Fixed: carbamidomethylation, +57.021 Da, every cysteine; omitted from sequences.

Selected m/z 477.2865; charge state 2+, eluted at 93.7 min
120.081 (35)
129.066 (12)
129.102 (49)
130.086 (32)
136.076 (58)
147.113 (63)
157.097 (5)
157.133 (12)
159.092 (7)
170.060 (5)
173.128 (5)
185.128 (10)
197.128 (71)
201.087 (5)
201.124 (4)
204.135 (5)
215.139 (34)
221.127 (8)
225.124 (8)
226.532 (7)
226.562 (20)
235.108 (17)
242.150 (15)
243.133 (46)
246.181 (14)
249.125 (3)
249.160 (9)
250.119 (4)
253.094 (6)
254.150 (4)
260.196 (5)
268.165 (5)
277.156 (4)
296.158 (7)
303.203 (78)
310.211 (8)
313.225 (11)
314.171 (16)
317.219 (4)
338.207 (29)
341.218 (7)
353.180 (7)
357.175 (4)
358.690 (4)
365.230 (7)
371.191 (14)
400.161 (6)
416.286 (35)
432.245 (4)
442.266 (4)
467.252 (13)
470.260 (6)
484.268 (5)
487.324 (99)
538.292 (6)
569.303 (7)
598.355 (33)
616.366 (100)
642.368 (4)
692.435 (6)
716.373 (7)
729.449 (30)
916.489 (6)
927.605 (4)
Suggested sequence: (pyro)-QILEAIGVK [50%]; or (pyro)-QLLEAIGVK [50%]
Neutral mass: 952.558 Da
Interpreted peaks (top candidate): y1+ 147.11, y2+ 246.18, y3+ 303.20, y4+ 416.29, y5+ 487.32, y6+ 616.37, y7+ 729.45, y7++ 365.23, b2+ 225.12, b3+ 338.21, b4+ 467.25, b5+ 538.29, y1-H2O+ 129.10, y1-NH3+ 130.09, y6-H2O+ 598.36, a2+ 197.13, a3+ 310.21, internal GV 157.10, internal AI-CO 157.13, internal AI 185.13, internal EA 201.09, internal LE-CO 215.14, internal AIG 242.15, internal LE 243.13, internal LEA-H2O 296.16, internal LEA 314.17, internal AIGV 341.22, internal EAIG 371.19

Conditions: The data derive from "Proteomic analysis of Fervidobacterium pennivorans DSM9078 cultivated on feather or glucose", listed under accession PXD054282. Organism of origin: Fervidobacterium pennivorans DSM 9078. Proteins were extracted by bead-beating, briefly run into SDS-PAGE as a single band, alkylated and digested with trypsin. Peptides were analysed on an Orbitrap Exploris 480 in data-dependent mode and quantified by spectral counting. The sample: strain: DSM 9078; genome: CP003260. The digestion used trypsin. The spectra were recorded on Orbitrap Exploris 480.